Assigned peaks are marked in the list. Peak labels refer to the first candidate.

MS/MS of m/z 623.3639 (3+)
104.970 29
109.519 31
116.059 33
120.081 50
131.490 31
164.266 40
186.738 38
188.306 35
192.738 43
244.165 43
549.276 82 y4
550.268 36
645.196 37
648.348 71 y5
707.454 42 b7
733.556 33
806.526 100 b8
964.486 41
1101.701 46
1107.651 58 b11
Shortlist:
#1 GLLRPGLVVSDIVYNPR 90%
Intensity explained: 38% | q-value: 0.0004 | Taxon: Eubacterium maltosivorans | Observed mass: 1867.070 Da | Residues whose order the peaks leave open: G1-L7, V9-D11, Y14-R17

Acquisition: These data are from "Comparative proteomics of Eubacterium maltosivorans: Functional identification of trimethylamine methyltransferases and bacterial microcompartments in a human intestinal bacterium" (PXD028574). Sample from Eubacterium maltosivorans. Eubacterium maltosivorans, a human gut bacterium, was grown on different quaternary amines (carnitine, choline, betaine) and a further condition to identify proteins such as trimethylamine methyltransferases and bacterial microcompartment proteins involved in their degradation. Each condition was done in two biological replicates and analysed by shotgun proteomics. Experimental condition: material: cells; medium: basal medium with 2.5 g/L peptone and 2.5 g/L yeast extract; time: late exponential phase. The proteins underwent trypsin digestion. How were the spectra acquired? On Orbitrap Exploris 480, using HCD.